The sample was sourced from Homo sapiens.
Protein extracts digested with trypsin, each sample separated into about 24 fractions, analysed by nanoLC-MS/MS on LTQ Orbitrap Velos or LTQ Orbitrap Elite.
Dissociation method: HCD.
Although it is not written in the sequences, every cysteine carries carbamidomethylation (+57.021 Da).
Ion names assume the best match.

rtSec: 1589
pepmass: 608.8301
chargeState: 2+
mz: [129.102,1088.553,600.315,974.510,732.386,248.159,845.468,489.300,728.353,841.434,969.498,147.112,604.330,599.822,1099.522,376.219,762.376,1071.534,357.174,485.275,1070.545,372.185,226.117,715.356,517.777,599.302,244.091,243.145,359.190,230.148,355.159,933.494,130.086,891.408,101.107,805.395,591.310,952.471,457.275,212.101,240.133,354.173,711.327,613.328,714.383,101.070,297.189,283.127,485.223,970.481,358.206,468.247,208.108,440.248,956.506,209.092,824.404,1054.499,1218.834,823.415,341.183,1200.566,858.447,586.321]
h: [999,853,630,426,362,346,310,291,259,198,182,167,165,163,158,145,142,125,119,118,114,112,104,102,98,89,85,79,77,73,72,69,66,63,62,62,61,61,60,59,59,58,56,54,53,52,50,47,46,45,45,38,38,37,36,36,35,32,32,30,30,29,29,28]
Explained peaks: y1 147.112, y2 248.159, y3 376.219, y4 489.300, y5 604.330, y6 732.386, y7 845.468, y8 974.510, y9 1088.553, b2 243.145, b3 372.185, b4 485.275, b5 613.328, b6 728.353, b7 841.434, b8 969.498, b9 1070.545, y1-H2O 129.102, y1-NH3 130.086, y2-H2O 230.148, y3-H2O 358.206, y3-NH3 359.190, y5-H2O 586.321, y6-H2O 714.383, y6-NH3 715.356, y8-H2O 956.506, y9-NH3 1071.534, b2-NH3 226.117, b3-H2O 354.173, b3-NH3 355.159, b4-NH3 468.247, b6-NH3 711.327, b7-NH3 824.404, b8-NH3 952.471, a1 101.107, a4 457.275, precursor-H2O²⁺ 599.822, precursor-NH3²⁺ 600.315, NE internal 244.091, NEI internal 357.174, imm Q 101.070
Candidate peptides:
  KNEIQDLQTK - 0.99
Modified residues: none | Precursor error: -0.2 ppm